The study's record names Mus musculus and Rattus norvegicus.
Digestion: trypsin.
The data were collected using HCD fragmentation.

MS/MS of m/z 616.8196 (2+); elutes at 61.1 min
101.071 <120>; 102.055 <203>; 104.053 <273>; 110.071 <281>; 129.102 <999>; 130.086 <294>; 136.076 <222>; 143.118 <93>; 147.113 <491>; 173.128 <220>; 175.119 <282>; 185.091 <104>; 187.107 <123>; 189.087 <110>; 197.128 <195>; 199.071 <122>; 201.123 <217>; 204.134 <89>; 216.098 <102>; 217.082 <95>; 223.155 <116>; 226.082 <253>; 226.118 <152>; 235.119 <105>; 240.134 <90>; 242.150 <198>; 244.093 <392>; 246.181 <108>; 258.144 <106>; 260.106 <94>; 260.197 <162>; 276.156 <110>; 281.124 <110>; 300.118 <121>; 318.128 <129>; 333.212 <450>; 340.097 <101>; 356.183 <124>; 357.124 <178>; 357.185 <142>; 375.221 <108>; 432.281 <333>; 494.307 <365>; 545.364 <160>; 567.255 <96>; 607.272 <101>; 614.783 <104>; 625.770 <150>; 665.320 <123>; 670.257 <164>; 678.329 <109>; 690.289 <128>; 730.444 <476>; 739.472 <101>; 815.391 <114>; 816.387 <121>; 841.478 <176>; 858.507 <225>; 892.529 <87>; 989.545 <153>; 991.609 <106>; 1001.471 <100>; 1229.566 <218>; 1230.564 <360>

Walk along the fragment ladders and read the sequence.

Precursor (2+) at m/z 616.8196: neutral mass 1231.625 Da.

y series (read from the C-terminus; start 19.018, water plus a proton):
y1 147.113: +128.095 = K
y2 246.181: +99.068 = V
y3 333.212: +87.031 = S
y4 432.281: +99.069 = V
y5 545.364: +113.083 = L/I
y7 730.444: +185.080 = tentatively A + N, or G + Q, order unknown
y8 858.507: +128.063 = Q
y9 989.545: +131.038 = M
Taking the last y ion from MH+ leaves 243.09 = tentatively D + Q, or E + N, or G + W, order unknown

So far the sequence reads {243.09}MQ{185.080}LVSVK, with masses in place of the unread parts. L stands for leucine or isoleucine, which have the same mass.

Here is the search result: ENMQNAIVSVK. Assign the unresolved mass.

The gap of 243.09 is EN, calculated 243.086.
The gap of 185.080 is NA, calculated 185.080.
Its calculated mass is 1231.623 Da, and the precursor gives 1231.625.

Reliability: confident, 99%
Ion assignments:
147.113 → y1
246.181 → y2
333.212 → y3
432.281 → y4
545.364 → y5
730.444 → y7
858.507 → y8
989.545 → y9
244.093 → b2
129.102 → y1-H2O
130.086 → y1-NH3
841.478 → y8-NH3
226.082 → b2-H2O
357.124 → b3-H2O
670.257 → b6-H2O
102.055 → a1
216.098 → a2
101.071 → imm. Q
104.053 → imm. M